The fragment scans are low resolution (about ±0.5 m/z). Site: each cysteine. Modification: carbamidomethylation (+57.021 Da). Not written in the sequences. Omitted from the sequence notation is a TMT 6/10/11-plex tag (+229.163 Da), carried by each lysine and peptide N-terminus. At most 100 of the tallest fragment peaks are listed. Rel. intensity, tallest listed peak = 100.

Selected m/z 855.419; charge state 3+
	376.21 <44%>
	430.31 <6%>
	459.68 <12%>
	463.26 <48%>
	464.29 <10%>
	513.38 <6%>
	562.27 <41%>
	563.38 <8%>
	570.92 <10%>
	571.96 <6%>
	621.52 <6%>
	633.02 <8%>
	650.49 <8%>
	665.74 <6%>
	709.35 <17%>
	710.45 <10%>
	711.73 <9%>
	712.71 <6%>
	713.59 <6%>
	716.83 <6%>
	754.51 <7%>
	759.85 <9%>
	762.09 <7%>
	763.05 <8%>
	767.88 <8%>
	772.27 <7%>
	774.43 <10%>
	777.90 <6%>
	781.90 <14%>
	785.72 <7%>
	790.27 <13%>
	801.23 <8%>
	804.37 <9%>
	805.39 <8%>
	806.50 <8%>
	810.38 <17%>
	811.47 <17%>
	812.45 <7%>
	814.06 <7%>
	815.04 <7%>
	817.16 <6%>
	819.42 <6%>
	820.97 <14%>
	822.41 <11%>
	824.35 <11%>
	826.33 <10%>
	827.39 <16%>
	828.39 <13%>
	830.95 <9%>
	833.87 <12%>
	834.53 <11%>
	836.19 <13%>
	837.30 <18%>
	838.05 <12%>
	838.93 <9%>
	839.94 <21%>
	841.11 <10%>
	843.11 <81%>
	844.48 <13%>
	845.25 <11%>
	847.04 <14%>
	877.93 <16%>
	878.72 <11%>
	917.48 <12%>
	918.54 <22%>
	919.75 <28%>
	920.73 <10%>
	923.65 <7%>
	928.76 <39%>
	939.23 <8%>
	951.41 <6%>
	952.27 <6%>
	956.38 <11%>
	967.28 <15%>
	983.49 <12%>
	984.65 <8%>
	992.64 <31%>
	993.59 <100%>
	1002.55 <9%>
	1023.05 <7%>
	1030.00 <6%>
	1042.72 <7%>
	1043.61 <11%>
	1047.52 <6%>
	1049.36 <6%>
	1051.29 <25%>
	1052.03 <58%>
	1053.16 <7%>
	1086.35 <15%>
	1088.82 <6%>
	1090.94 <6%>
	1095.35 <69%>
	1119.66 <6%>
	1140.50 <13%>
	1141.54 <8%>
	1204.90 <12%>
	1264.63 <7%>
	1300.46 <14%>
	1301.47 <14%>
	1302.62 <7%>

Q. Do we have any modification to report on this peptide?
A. None to report.

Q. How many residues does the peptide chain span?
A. 18 residues in total.

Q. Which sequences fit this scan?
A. SMSDNTQFCPEDLTFVSK (prob. 99%)

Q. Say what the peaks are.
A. 376.21 is y1; 463.26 is y2; 464.29 is y2 13C; 562.27 is y3; 563.38 is y3 13C; 633.02 is y9++; 709.35 is y4; 710.45 is y4 13C; 810.38 is y5; 837.30 is a6; 877.93 is b13++; 928.76 is b14++; 1095.35 is b17++; 1140.50 is b8; 1141.54 is b8 13C; 1264.63 is y9; 1300.46 is b9; 1301.47 is b9 13C